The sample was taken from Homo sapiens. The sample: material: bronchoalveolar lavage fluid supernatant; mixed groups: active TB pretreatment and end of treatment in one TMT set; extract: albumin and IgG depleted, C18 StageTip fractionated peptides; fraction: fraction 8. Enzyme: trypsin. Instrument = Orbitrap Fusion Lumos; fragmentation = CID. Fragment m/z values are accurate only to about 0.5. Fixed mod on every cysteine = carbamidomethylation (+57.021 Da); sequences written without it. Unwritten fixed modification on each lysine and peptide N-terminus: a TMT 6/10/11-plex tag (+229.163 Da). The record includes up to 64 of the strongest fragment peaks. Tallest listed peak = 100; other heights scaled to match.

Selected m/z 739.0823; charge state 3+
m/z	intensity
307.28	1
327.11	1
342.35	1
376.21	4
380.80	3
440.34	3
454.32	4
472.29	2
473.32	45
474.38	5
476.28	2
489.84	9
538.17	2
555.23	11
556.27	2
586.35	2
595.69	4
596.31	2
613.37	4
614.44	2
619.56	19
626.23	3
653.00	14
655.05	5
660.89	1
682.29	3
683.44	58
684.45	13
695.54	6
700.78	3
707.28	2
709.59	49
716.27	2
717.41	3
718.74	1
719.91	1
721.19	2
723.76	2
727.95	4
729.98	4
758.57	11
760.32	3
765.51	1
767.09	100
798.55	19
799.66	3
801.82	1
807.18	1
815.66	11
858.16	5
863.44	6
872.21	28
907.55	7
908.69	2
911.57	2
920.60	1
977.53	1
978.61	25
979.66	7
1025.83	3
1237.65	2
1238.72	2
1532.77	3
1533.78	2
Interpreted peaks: 376.21: y1, 380.80: b4++, 454.32: b5++, 473.32: y2, 474.38: y2 isotope, 476.28: b2, 489.84: b6++, 586.35: y3, 613.37: b3, 614.44: b3 isotope, 619.56: y9++, 653.00: b9++, 655.05: y10++, 683.44: y4, 684.45: y4 isotope, 709.59: b10++, 760.32: b4, 767.09: b11++, 798.55: y5, 799.66: y5 isotope, 815.66: b12++, 872.21: b13++, 907.55: b5, 908.69: b5 isotope, 978.61: b6, 979.66: b6 isotope, 1237.65: y9, 1238.72: y9 isotope, 1532.77: b11, 1533.78: b11 isotope
Proposed peptide: FVHFFAPDNLDPIPK, probability 0.99
Calculated monoisotopic mass: 2214.2243 Da; Precursor error: +0.3 ppm; Intensity explained: 82%; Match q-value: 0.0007; Termini: one end was not made by the enzyme